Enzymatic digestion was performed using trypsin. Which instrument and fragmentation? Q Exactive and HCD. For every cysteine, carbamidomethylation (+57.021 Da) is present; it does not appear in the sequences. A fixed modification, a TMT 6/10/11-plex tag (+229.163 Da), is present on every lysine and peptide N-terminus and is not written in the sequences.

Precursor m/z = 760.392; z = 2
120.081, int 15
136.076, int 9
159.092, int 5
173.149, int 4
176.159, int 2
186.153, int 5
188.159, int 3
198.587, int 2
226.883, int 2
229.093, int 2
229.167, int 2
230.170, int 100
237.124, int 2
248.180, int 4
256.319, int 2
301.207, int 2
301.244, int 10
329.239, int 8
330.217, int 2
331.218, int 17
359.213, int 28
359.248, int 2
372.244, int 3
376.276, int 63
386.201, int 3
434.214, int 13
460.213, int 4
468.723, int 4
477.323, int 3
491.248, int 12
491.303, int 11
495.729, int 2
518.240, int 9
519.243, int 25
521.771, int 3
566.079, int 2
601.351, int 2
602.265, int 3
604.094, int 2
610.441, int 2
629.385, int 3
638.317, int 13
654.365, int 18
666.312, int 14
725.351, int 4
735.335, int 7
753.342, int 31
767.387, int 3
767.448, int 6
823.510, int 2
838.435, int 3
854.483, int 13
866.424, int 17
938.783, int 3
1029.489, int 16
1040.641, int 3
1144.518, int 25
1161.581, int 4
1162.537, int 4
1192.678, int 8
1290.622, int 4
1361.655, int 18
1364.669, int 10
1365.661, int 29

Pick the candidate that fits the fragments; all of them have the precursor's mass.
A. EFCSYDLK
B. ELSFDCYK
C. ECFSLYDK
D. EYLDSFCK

Option C.

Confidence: 90%
Annotated peaks:
immonium F: 120.08
immonium Y: 136.08
whole tag: 230.17
a1+: 331.22
b1+: 359.21
y1-NH3+: 359.25
y1+: 376.28
a2+: 491.25
y2+: 491.30
b2+: 519.24
a3+: 638.32
y3+: 654.37
b3+: 666.31
a4+: 725.35
b4-H2O+: 735.34
b4+: 753.34
y4+: 767.45
a5+: 838.44
y5+: 854.48
b5+: 866.42
b6+: 1029.49
b7+: 1144.52
y7+: 1161.58